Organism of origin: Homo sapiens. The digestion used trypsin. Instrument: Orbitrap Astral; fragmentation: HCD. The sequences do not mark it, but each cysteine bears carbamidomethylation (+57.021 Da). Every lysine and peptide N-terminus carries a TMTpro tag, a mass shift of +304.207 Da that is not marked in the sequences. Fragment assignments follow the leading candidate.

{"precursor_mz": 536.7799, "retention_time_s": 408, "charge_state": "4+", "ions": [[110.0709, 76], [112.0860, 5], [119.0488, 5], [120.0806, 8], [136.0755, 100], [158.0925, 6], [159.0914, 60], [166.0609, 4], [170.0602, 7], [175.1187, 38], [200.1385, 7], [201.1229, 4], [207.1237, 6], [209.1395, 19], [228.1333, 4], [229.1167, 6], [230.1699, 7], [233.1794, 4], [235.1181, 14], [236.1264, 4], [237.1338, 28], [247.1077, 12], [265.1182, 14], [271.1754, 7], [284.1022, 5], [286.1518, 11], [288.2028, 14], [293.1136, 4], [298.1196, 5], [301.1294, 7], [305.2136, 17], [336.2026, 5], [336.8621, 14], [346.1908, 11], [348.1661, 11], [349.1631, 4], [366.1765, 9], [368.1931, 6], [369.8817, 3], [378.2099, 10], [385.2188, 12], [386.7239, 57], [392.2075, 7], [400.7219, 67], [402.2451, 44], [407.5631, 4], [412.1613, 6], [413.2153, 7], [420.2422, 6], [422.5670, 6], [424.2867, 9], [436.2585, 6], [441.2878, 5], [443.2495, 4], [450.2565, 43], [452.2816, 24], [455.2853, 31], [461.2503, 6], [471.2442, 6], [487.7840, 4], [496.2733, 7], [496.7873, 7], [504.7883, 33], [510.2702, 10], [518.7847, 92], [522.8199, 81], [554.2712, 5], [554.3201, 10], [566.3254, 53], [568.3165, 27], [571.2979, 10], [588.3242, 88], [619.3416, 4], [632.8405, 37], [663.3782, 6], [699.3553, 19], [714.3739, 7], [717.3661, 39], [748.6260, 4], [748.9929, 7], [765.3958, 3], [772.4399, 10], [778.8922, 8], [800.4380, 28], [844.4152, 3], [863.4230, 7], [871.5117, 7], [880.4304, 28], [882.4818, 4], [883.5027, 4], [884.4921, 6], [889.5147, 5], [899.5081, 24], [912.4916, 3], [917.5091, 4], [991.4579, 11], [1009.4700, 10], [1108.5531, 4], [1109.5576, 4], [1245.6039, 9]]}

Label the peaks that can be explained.
175.12 y1 +R; 288.20 y2 +L; 402.25 y3 +N; 588.32 y4 +W; 717.37 y5 +E; 880.43 y6 +Y; 1009.47 y7 +E; 1245.60 y9 +HV; 452.28 b1 +F; 566.33 b2 +N; 663.38 b3 +P; 800.44 b4 +H; 400.72 b4 2+; 899.51 b5 +V; 450.26 b5 2+; 518.78 b6 2+ +H; 346.19 b6 3+; 568.32 b7 2+ +V; 632.84 b8 2+ +E; 714.37 b9 2+ +Y; 778.89 b10 2+ +E; 158.09 y1-NH3; 271.18 y2-NH3; 385.22 y3-NH3; 571.30 y4-NH3; 286.15 y4-NH3 2+; 699.36 y5-H2O; 991.46 y7-H2O; 392.21 b4-NH3 2+; 882.48 b5-NH3; 510.27 b6-NH3 2+; 863.42 b11-NH3 2+; 424.29 a1; 772.44 a4; 871.51 a5; 200.14 internal NL-CO; 201.12 internal VE-CO; 207.12 internal PH-CO; 209.14 internal HV-CO; 228.13 internal NL; 229.12 internal VE; 235.12 internal PH; 237.13 internal HV; 265.12 internal EY-CO; 293.11 internal EY; 301.13 internal WN; 336.20 internal VHV; 348.17 internal HVE-H2O; 349.16 internal NPH; 366.18 internal HVE; 471.24 internal PHVH; 110.07 imm. H; 112.09 imm. R-NH3; 120.08 imm. F; 136.08 imm. Y; 159.09 imm. W; 305.21 cleaved tag

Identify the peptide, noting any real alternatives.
{"FNPHVHVEYEWNLR": "firm, 99%"}

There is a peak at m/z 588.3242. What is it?
The ion observed at m/z 588.3242 is y4. It represents the last 4 residues (WNLR), charge 1+.